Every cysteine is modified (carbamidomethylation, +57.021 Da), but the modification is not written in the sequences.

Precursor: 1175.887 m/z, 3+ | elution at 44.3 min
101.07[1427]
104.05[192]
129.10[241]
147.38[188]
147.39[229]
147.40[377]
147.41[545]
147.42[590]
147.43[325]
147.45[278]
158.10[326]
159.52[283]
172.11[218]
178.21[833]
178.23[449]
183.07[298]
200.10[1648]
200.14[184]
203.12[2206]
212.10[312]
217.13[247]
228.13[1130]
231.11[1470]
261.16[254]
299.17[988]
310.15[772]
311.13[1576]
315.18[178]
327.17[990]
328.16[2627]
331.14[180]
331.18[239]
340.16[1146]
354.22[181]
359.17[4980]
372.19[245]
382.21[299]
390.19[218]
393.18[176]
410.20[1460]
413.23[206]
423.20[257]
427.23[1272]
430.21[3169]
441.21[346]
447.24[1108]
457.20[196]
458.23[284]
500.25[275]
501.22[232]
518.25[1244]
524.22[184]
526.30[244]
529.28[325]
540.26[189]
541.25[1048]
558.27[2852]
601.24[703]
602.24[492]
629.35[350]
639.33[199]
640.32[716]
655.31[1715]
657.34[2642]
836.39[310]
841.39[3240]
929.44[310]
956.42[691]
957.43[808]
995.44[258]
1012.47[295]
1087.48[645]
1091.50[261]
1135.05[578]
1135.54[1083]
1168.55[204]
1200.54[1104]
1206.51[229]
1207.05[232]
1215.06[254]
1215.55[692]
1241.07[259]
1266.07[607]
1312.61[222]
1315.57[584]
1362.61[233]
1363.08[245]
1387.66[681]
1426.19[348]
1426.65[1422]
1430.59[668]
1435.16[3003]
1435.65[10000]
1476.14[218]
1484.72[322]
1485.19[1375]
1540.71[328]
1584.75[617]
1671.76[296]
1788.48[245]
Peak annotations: y2 = 261.16; y3 = 390.19; y4 = 518.25; y5 = 655.31; y5^2 = 328.16; y6 = 841.39; y7 = 956.42; y8 = 1087.48; y9 = 1200.54; y10 = 1315.57; y11 = 1430.59; y13 = 1671.76; y13^2 = 836.39; y14^2 = 929.44; y18^2 = 1135.05; y19^2 = 1215.06; y23^2 = 1435.16; b2 = 231.11; b3 = 359.17; b4 = 430.21; b5 = 558.27; b6 = 657.34; y1-H2O = 129.10; y3-H2O = 372.19; y4-H2O = 500.25; y4-NH3 = 501.22; y23-NH3^2 = 1426.65; y24-NH3^2 = 1476.14; b5-H2O = 540.26; b5-NH3 = 541.25; b6-H2O = 639.33; b6-NH3 = 640.32; a2 = 203.12; a3 = 331.18; a6 = 629.35; QA-CO internal = 172.11; QA internal = 200.10; VQ-CO internal = 200.14; PN internal = 212.10; VQ internal = 228.13; VQA internal = 299.17; WK internal = 315.18; PNQ internal = 340.16; VQAQ internal = 427.23; PNQT internal = 441.21; PNQTC internal = 601.24; immonium Q = 101.07; immonium M = 104.05; PNQTC internal isotope = 602.24; y7 isotope = 957.43; y18^2 isotope = 1135.54; y19^2 isotope = 1215.55; y23^2 isotope = 1435.65
Suggested sequence: MVQAQVPNQTCPNTVWKIDDLMDWHQENK
Certainty: high
PTMs: only the fixed ones
Chemical formula: C152H233N43O48S3
Explained intensity: 76%
Backbone bonds with an ion: 19 of 28
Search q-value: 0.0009

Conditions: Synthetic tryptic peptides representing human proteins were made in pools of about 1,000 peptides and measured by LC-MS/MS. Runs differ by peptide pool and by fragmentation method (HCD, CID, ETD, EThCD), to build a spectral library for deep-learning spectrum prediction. Sample conditions: run type: standard; material: synthetic tryptic peptide pool. Instrument = Orbitrap Fusion ETD; fragmentation = HCD. These are synthetic peptides, not a digest.